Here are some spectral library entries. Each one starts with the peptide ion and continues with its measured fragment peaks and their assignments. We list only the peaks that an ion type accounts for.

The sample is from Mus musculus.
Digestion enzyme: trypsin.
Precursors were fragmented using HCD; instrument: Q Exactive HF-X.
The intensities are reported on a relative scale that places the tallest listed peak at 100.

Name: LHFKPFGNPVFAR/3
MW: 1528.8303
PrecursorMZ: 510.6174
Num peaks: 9
120.081 100 immonium F
175.119 31 y1
251.150 17 b2
393.224 11 y3
492.293 8 y4
589.346 25 y5
760.403 5 y7
907.486 3 y8
1004.534 9 y9
P(correct): 0.99

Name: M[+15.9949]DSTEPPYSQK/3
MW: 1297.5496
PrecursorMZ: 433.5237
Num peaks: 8
129.102 100 y1-H2O
147.113 40 y1
263.070 41 b2
360.192 20 y6++
362.200 27 y3
525.263 94 y4
622.319 45 y5
719.368 11 y6
P(correct): 0.99